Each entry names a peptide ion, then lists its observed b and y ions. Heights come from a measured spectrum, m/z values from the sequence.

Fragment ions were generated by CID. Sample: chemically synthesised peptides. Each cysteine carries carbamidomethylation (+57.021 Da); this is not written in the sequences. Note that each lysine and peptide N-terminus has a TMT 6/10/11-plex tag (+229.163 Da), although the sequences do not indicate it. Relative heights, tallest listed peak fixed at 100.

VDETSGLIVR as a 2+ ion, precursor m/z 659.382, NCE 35
274.187/3.0 (y2)|329.239/22.0 (b1)|387.271/4.0 (y3)|444.266/99.0 (b2)|500.355/4.0 (y4)|557.377/9.0 (y5)|573.308/27.0 (b3)|644.409/18.0 (y6)
674.356/7.0 (b4)|745.457/43.0 (y7)|761.388/11.0 (b5)|818.409/36.0 (b6)|874.499/100.0 (y8)|931.493/65.0 (b7)|989.526/63.0 (y9)|1044.578/60.0 (b8)
1143.646/37.0 (b9)

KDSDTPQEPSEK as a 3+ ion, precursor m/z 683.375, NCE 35
345.205/7.0 (y4(2+))|351.731/19.0 (b2(2+))|376.276/16.0 (y1)|395.247/2.0 (b3(2+))|452.761/100.0 (b4(2+))|473.756/8.0 (y6(2+))|503.284/17.0 (b5(2+))|505.318/6.0 (y2)
522.282/14.0 (y7(2+))|551.811/5.0 (b6(2+))|572.806/1.0 (y8(2+))|587.428/5.0 (b1)|592.350/11.0 (y3)|615.840/39.0 (b7(2+))|630.319/11.0 (y9(2+))|673.836/26.0 (y10(2+))
689.403/47.0 (y4)|702.455/4.0 (b2)|728.888/3.0 (b9(2+))|772.404/2.0 (b10(2+))|789.487/2.0 (b3)|818.446/10.0 (y5)|836.925/3.0 (b11(2+))|904.514/9.0 (b4)
946.504/15.0 (y6)|1005.562/14.0 (b5)|1043.557/9.0 (y7)|1144.605/15.0 (y8)|1230.673/2.0 (b7)|1346.664/4.0 (y10)|1359.716/4.0 (b8)

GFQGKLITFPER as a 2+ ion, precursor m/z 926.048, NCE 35
287.192/17.0 (b1)|304.162/1.0 (y2)|401.214/36.0 (y3)|434.260/100.0 (b2)|438.253/2.0 (y7(2+))|545.345/20.0 (b6(2+))|548.283/54.0 (y4)|562.319/21.0 (b3)
601.887/26.0 (b7(2+))|616.882/30.0 (y8(2+))|619.340/4.0 (b4)|645.393/8.0 (y9(2+))|649.330/50.0 (y5)|652.411/47.0 (b8(2+))|709.422/10.0 (y10(2+))|725.945/51.0 (b9(2+))
762.414/27.0 (y6)|774.471/4.0 (b10(2+))|782.956/15.0 (y11(2+))|838.992/45.0 (b11(2+))|875.499/36.0 (y7)|976.598/36.0 (b5)|1089.682/43.0 (b6)|1202.766/63.0 (b7)
1232.756/8.0 (y8)|1289.778/37.0 (y9)|1303.814/45.0 (b8)|1417.836/14.0 (y10)|1450.882/48.0 (b9)|1547.935/1.0 (b10)|1564.905/9.0 (y11)|1676.978/70.0 (b11)

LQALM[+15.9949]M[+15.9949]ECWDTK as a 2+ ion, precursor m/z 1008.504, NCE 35
471.313/20.0 (b2)|477.323/100.0 (y2)|655.434/40.0 (b4)|938.460/20.0 (y5)|1539.684/40.0 (b10)

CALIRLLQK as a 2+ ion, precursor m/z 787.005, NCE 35
376.276/100.0 (y1)|390.201/26.3 (b1)|443.805/33.3 (y5(2+))|461.238/28.1 (b2)|478.799/3.5 (b6(2+))|500.347/7.0 (y6(2+))|504.334/31.6 (y2)|535.341/8.8 (b7(2+))
556.889/10.5 (y7(2+))|574.322/52.6 (b3)|592.408/19.3 (y8(2+))|599.371/19.3 (b8(2+))|617.418/43.8 (y3)|687.406/68.4 (b4)|730.502/87.7 (y4)|843.507/24.6 (b5)
886.604/28.1 (y5)|956.591/26.3 (b6)|999.688/26.3 (y6)|1069.675/33.3 (b7)|1112.772/36.8 (y7)|1183.809/26.3 (y8)|1197.734/82.5 (b8)

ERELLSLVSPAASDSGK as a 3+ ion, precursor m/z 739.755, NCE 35
359.213/3.4 (b1)|376.276/24.1 (y1)|433.297/17.2 (y2)|479.282/6.9 (b6(2+))|481.261/34.5 (y8(2+))|515.314/3.4 (b2)|520.329/44.8 (y3)|524.777/17.2 (y9(2+))
535.824/27.6 (b7(2+))|585.358/68.9 (b8(2+))|628.874/100.0 (b9(2+))|635.356/31.0 (y4)|644.357/10.3 (b3)|674.370/3.4 (y12(2+))|677.401/13.8 (b10(2+))|712.919/89.6 (b11(2+))
722.388/62.1 (y5)|730.912/27.6 (y13(2+))|748.438/34.5 (b12(2+))|787.454/6.9 (y14(2+))|791.954/31.0 (b13(2+))|793.425/34.5 (y6)|849.467/55.2 (b14(2+))|851.975/3.4 (y15(2+))
864.462/13.8 (y7)|870.525/6.9 (b5)|892.983/24.1 (b15(2+))|921.494/17.2 (b16(2+))|957.557/6.9 (b6)|961.515/44.8 (y8)|1048.547/27.6 (y9)|1070.641/10.3 (b7)
1169.709/20.7 (b8)|1256.741/20.7 (b9)

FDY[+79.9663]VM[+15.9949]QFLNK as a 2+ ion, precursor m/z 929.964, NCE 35
376.276/48.0 (y1)|377.239/30.0 (b1)|490.319/54.0 (y2)|492.266/100.0 (b2)|603.403/47.0 (y3)|735.295/24.0 (b3)|750.471/47.0 (y4)|834.364/48.0 (b4)
878.530/29.0 (y5)|981.399/16.0 (b5)|1025.565/18.0 (y6)|1109.458/20.0 (b6)|1124.634/8.0 (y7)|1256.526/19.0 (b7)|1367.663/32.0 (y8)|1369.610/33.0 (b8)
1482.690/14.0 (y9)|1483.653/35.0 (b9)